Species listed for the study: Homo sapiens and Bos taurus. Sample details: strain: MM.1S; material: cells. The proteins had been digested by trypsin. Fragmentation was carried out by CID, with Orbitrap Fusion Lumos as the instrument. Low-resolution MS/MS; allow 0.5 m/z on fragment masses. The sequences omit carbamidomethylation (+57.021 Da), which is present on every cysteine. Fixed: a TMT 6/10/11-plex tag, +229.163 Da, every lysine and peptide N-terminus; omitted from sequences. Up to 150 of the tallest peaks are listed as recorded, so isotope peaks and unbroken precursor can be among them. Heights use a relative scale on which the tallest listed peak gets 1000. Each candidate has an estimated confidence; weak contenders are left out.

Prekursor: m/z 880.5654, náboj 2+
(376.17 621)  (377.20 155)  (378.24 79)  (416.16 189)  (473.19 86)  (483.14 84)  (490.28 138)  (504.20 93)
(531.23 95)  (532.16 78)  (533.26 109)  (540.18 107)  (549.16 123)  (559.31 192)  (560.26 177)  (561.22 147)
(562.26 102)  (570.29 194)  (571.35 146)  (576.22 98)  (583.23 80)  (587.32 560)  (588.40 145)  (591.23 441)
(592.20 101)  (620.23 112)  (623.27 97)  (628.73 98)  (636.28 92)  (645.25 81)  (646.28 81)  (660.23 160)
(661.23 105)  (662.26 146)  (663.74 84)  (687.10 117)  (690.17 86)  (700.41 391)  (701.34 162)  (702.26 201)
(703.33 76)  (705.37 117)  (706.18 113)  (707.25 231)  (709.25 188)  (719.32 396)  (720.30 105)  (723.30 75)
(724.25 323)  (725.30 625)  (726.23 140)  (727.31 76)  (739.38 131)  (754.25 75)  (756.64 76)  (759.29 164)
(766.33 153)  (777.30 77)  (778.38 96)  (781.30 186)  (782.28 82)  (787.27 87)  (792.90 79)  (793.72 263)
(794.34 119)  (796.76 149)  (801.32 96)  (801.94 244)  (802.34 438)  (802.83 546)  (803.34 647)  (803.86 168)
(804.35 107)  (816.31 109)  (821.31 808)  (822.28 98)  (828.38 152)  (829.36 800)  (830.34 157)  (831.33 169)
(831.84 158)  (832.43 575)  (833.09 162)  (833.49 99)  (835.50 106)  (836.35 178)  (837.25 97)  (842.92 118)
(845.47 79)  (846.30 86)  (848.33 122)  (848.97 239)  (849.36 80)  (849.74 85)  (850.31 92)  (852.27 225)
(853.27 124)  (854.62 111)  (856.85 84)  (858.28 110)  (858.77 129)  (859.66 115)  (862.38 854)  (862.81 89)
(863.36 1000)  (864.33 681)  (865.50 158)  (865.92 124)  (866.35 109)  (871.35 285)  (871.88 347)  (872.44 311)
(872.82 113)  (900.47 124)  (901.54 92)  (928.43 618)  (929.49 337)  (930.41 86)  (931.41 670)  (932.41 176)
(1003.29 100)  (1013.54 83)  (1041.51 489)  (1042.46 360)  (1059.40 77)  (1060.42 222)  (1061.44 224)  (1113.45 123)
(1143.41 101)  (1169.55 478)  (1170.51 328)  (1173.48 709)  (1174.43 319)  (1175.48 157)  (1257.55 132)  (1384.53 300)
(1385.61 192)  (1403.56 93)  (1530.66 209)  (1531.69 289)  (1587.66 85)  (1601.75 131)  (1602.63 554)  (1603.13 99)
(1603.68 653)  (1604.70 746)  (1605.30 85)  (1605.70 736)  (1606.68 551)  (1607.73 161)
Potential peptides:
1. KLEVLQSQK	0.99
Monoisotopic mass: 1759.1176 Da
Intensity explained: 32%
Backbone bonds with an ion: 8 of 8
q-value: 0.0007
Protein match: Tyrosine-protein phosphatase non-receptor type 6 (PTPN6, P29350)
Measured neutral mass: 1759.116 Da
Residues the ladder does not order: none
Peak identities: 376.17 [y1] | 377.20 [y1 isotope] | 504.20 [y2] | 559.31 [a1] | 587.32 [b1] | 588.40 [b1 isotope] | 591.23 [y3] | 592.20 [y3 isotope] | 700.41 [b2] | 701.34 [b2 isotope] | 702.26 [y4-NH3] | 703.33 [y4-NH3 isotope] | 719.32 [y4] | 720.30 [y4 isotope] | 829.36 [b3] | 830.34 [b3 isotope] | 832.43 [y5] | 871.35 [prec-H2O++] | 872.44 [prec-NH3++] | 928.43 [b4] | 929.49 [b4 isotope] | 931.41 [y6] | 932.41 [y6 isotope] | 1041.51 [b5] | 1042.46 [b5 isotope] | 1060.42 [y7] | 1169.55 [b6] | 1170.51 [b6 isotope] | 1173.48 [y8] | 1174.43 [y8 isotope]